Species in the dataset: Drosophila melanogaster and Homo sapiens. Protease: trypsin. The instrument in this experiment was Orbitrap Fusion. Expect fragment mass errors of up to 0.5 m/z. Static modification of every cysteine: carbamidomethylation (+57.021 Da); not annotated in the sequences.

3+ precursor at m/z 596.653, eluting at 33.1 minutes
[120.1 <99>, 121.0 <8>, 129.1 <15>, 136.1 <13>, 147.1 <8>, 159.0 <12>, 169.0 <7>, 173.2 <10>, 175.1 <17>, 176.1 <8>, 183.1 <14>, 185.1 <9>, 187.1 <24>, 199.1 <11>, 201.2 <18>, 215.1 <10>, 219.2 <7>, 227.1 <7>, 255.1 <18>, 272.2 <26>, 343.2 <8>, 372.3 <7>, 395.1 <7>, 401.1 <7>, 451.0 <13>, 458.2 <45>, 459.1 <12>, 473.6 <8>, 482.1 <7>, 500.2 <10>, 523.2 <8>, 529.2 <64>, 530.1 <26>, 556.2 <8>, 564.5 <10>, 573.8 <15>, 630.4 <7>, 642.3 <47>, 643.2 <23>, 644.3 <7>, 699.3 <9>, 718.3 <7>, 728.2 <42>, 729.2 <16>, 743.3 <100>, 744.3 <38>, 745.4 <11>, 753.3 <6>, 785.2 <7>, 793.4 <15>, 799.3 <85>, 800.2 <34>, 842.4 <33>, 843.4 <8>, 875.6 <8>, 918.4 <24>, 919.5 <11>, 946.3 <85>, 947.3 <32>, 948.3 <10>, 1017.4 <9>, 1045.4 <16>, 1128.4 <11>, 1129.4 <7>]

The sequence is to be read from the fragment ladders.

Precursor: m/z 596.653; charge: 3+; neutral mass: 1786.937 Da.

y series read C-terminus first; origin at water plus a proton (19.018):
y1 175.1: +156.1 = R
y2 272.2: +97.1 = P
y3 458.2: +186.0 = W
y4 529.2: +71.0 = A
y5 642.3: +113.1 = L/I
y6 743.3: +101.0 = T
y7 842.4: +99.1 = V
Going from the last y ion to the whole peptide (MH+): 945.5 = a stretch of undetermined residues

b fragments, read from the N-terminus, starting with one proton (1.007):
b? 500.2: +499.2 = a stretch of undetermined residues
b? 728.2: +228.0 = possibly D + L/I, or E + V, or M + P, or N + N (order not shown)
b? 799.3: +71.1 = A
b? 946.3: +147.0 = F
b? 1045.4: +99.1 = V

These steps get as far as (499.2 Da)(228.0 Da)AFVTLAWPR, leaving the gaps open. Each L may be isoleucine.

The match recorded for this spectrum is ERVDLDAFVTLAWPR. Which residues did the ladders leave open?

- ERVD: calculated 499.239, observed 499.2
- LD: calculated 228.111, observed 228.0
Whole peptide: calculated 1786.937 Da, measured 1786.937.

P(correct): 99%
Fragment assignments: 175.1 [y1], 272.2 [y2], 458.2 [y3], 529.2 [y4], 642.3 [y5], 743.3 [y6], 372.3 [y6^2], 842.4 [y7], 500.2 [b4], 728.2 [b6], 799.3 [b7], 946.3 [b8], 473.6 [b8^2], 1045.4 [b9], 523.2 [b9^2], 573.8 [b10^2], 630.4 [b11^2], 255.1 [y2-17], 482.1 [b4-18], 1128.4 [b10-18], 120.1 [F immonium], 159.0 [W immonium], 459.1 [y3 13C], 530.1 [y4 13C], 643.2 [y5 13C], 729.2 [b6 13C], 744.3 [y6 13C], 800.2 [b7 13C], 843.4 [y7 13C], 947.3 [b8 13C]